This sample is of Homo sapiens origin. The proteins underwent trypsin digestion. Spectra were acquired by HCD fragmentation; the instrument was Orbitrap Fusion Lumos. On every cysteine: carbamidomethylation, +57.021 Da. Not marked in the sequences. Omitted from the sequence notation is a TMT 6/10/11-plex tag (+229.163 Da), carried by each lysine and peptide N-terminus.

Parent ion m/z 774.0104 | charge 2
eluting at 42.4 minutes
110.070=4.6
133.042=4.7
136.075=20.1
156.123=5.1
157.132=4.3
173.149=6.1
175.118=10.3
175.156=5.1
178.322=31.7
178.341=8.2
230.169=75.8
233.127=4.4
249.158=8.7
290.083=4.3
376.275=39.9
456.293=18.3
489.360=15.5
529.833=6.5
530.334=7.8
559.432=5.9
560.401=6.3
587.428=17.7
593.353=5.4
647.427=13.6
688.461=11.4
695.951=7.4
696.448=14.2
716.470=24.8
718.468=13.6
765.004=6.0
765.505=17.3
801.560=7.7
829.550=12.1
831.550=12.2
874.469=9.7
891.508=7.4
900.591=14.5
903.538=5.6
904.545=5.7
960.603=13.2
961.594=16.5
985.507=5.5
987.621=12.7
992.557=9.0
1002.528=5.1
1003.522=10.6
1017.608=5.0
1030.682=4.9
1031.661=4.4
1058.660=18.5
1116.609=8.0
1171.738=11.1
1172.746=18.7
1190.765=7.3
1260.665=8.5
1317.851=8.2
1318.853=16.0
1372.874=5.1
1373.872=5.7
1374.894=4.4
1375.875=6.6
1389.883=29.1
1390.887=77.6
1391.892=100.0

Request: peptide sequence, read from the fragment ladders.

The precursor ion (m/z 774.0104, charge 2+) has a neutral mass of 1546.006 Da.

y-ion series, C-terminus onward, starting at 19.018 (water plus a proton):
y1 376.275: +357.257 = K(+229.16)
y2 489.360: +113.085 = L/I
y3 560.401: +71.041 = A
y4 647.427: +87.026 = S
y5 718.468: +71.041 = A
y6 831.550: +113.082 = L/I
y7 960.603: +129.053 = E
Final y -> MH+: 586.41 = K(+229.16) with the terminal +229.16

From the N-terminus, the b series, with one proton (1.007) as its origin:
b1 587.428: +586.421 = K(+229.16) with the terminal +229.16
b2 716.470: +129.042 = E
b3 829.550: +113.080 = L/I
b4 900.591: +71.041 = A
b5 987.621: +87.030 = S
b6 1058.660: +71.039 = A
b7 1171.738: +113.078 = L/I
The whole peptide (MH+ - H2O) lies 357.26 above the last b ion, matching K(+229.16)

So the match is KELASALK, and its mass works out to 1546.006 Da. Caveat: nothing in these steps tells L from I.

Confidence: confident
Labelled peaks:
230.169: tag ion
376.275: y1
489.360: y2
529.833: b6^2
530.334: b6^2 13C
559.432: a1
560.401: y3
587.428: b1
647.427: y4
716.470: b2
718.468: y5
765.004: parent-18^2
765.505: parent-17^2
801.560: a3
829.550: b3
831.550: y6
900.591: b4
960.603: y7
987.621: b5
1058.660: b6
1171.738: b7